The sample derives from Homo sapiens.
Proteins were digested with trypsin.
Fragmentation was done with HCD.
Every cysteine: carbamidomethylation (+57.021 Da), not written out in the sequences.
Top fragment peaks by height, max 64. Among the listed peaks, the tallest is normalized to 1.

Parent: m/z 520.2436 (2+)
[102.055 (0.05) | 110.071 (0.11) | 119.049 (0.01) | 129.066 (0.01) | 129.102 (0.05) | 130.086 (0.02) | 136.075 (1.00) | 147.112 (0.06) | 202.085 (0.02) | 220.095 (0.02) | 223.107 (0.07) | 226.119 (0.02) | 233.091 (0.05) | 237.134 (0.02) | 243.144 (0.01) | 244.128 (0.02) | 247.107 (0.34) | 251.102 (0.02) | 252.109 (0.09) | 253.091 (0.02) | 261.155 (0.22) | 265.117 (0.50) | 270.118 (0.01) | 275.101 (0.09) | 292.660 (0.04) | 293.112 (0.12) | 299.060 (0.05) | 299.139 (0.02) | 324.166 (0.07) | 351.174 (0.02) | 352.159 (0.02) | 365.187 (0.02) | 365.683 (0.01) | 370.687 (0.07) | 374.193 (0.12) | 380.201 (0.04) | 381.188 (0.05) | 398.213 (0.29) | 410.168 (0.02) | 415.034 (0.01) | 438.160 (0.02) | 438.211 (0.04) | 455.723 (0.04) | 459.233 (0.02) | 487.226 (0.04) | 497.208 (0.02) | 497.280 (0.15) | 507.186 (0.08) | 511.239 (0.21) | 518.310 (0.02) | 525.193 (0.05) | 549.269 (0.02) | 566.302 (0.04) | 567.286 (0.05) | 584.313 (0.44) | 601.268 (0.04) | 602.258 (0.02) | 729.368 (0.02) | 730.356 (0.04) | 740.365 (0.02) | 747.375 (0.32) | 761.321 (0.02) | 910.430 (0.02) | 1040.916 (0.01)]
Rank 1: EYYSVHNK [firm, 99%]
Intensity explained: 84%
Cleavages seen: 7 of 7
Protein: Hepatocyte growth factor receptor (MET, P08581)
Neutral mass: 1038.473 Da
Residues the ladder does not order: none
Ion assignments:
- 102.055: a1
- 110.071: H immonium
- 129.102: y1-H2O
- 130.086: y1-NH3
- 136.075: Y immonium
- 147.112: y1
- 223.107: YS-CO internal
- 233.091: YS-H2O internal
- 237.134: VH internal
- 243.144: y2-H2O
- 244.128: y2-NH3
- 251.102: YS internal
- 252.109: HN internal
- 261.155: y2
- 265.117: a2
- 275.101: b2-H2O
- 292.660: y5^2
- 293.112: b2
- 324.166: SVH internal
- 351.174: VHN internal
- 365.187: y6-H2O^2
- 374.193: y6^2
- 380.201: y3-H2O
- 381.188: y3-NH3
- 398.213: y3
- 438.160: b3-H2O
- 438.211: SVHN internal
- 455.723: y7^2
- 487.226: YSVH internal
- 497.280: y4
- 511.239: p-H2O^2
- 525.193: b4-H2O
- 566.302: y5-H2O
- 567.286: y5-NH3
- 584.313: y5
- 729.368: y6-H2O
- 730.356: y6-NH3
- 747.375: y6
- 761.321: b6-H2O
- 910.430: y7